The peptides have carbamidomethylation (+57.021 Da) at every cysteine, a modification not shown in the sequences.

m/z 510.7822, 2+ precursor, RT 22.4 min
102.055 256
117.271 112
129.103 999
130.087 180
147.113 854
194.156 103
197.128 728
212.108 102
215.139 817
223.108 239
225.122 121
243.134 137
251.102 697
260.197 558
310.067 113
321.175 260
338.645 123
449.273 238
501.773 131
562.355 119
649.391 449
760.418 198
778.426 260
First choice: EIESLKSSK, probability 0.99
Molecular formula: C43H77N11O17 | Precursor error: -0.0 ppm | Matched intensity: 64% | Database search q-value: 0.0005 | Observed mass: 1019.550 Da | Order taken from the database: E1-I2
Fragment annotation: y1-18 (129.103), y1 (147.113), a2 (215.139), y6 (649.391), y7 (778.426), y3 (321.175), a1 (102.055), y4 (449.273), y7-18 (760.418), y1-17 (130.087), b2 (243.134), p-18^2+ (501.773), b2-18 (225.122), y5 (562.355)

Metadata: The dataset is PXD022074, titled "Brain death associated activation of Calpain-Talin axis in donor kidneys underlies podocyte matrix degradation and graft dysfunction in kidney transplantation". Sampled organism(s): Homo sapiens. Sample details: run type: fraction series; material: kidney cortex biopsy, pooled; fraction: gel slice 03. Enzyme used for proteolysis: trypsin. Mass spectrometer used: Q Exactive HF.